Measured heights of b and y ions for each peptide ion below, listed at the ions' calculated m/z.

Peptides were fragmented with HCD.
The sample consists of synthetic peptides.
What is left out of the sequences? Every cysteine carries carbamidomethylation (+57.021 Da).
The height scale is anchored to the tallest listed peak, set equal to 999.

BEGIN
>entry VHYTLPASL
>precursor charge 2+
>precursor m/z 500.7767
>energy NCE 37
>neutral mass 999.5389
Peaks
* mz=110.071 int=250 imm. H
* mz=132.102 int=729 y1+
* mz=219.134 int=739 y2+
* mz=237.135 int=999 b2+
* mz=387.224 int=100 y4+
* mz=400.198 int=559 b3+
* mz=500.308 int=40 y5+
* mz=501.246 int=529 b4+
* mz=614.330 int=549 b5+
* mz=711.382 int=30 b6+
* mz=764.419 int=20 y7+
* mz=782.420 int=50 b7+
END

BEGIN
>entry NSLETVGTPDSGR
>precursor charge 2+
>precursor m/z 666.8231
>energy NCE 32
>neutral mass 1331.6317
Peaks
* mz=175.119 int=30 y1+
* mz=202.082 int=240 b2+
* mz=232.140 int=20 y2+
* mz=315.166 int=320 b3+
* mz=319.172 int=290 y3+
* mz=434.199 int=20 y4+
* mz=444.209 int=80 b4+
* mz=531.252 int=330 y5+
* mz=545.257 int=40 b5+
* mz=632.300 int=130 y6+
* mz=644.325 int=10 b6+
* mz=689.321 int=999 y7+
* mz=788.390 int=310 y8+
* mz=889.437 int=509 y9+
* mz=1018.480 int=350 y10+
* mz=1131.564 int=70 y11+
END

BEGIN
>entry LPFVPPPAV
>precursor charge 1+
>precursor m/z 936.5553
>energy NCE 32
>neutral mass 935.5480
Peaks
* mz=211.144 int=30 b2+
* mz=286.176 int=110 y3+
* mz=358.213 int=80 b3+
* mz=383.229 int=380 y4+
* mz=457.281 int=50 b4+
* mz=480.282 int=999 y5+
* mz=554.334 int=20 b5+
* mz=579.350 int=10 y6+
END

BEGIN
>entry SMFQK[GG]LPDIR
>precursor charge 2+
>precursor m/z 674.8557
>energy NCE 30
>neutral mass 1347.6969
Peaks
* mz=175.119 int=110 y1+
* mz=219.080 int=240 b2+
* mz=288.203 int=999 y2+
* mz=366.148 int=80 b3+
* mz=403.230 int=40 y3+
* mz=428.256 int=20 y6++
* mz=492.285 int=70 y7++
* mz=494.207 int=60 b4+
* mz=500.283 int=779 y4+
* mz=565.819 int=250 y8++
* mz=613.367 int=500 y5+
* mz=736.345 int=100 b5+
* mz=849.429 int=150 b6+
* mz=855.505 int=529 y6+
* mz=983.563 int=270 y7+
* mz=1061.508 int=30 b8+
* mz=1130.632 int=240 y8+
* mz=1174.593 int=20 b9+
END

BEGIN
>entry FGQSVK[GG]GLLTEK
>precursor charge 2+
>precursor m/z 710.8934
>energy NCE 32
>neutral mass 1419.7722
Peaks
* mz=147.113 int=280 y1+
* mz=205.097 int=170 b2+
* mz=276.155 int=150 y2+
* mz=333.156 int=320 b3+
* mz=377.203 int=519 y3+
* mz=420.188 int=170 b4+
* mz=451.769 int=50 y7++
* mz=490.287 int=300 y4+
* mz=519.256 int=70 b5+
* mz=544.819 int=90 y9++
* mz=603.371 int=110 y5+
* mz=637.359 int=120 y11++
* mz=660.393 int=999 y6+
* mz=761.394 int=120 b6+
* mz=818.416 int=40 b7+
* mz=902.531 int=909 y7+
* mz=931.500 int=100 b8+
* mz=1001.599 int=350 y8+
* mz=1044.584 int=90 b9+
* mz=1088.631 int=949 y9+
* mz=1273.711 int=90 y11+
* mz=1274.674 int=60 b11+
END

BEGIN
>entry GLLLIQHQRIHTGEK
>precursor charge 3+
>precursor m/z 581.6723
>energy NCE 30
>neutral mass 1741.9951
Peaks
* mz=147.113 int=80 y1+
* mz=171.113 int=210 b2+
* mz=284.197 int=290 b3+
* mz=333.177 int=40 y3+
* mz=397.281 int=60 b4+
* mz=434.225 int=80 y4+
* mz=484.767 int=60 y8++
* mz=553.297 int=160 y9++
* mz=571.283 int=40 y5+
* mz=617.326 int=350 y10++
* mz=655.396 int=30 b11++
* mz=673.868 int=819 y11++
* mz=684.367 int=30 y6+
* mz=730.410 int=999 y12++
* mz=786.952 int=829 y13++
* mz=798.952 int=40 b14++
* mz=840.469 int=20 y7+
* mz=968.527 int=30 y8+
* mz=1105.586 int=30 y9+
END

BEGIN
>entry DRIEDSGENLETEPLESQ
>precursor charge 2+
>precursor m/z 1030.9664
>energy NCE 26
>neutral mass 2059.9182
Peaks
* mz=147.076 int=160 y1+
* mz=234.108 int=230 y2+
* mz=363.151 int=90 y3+
* mz=514.262 int=60 b4+
* mz=573.288 int=999 y5+
* mz=629.289 int=80 b5+
* mz=680.305 int=40 b12++
* mz=702.330 int=80 y6+
* mz=793.352 int=40 b14++
* mz=803.378 int=40 y7+
* mz=902.385 int=80 b8+
* mz=914.416 int=60 b16++
* mz=973.453 int=30 y17++
* mz=1016.428 int=100 b9+
* mz=1129.512 int=190 b10+
* mz=1258.555 int=200 b11+
* mz=1359.602 int=80 b12+
* mz=1488.645 int=380 b13+
END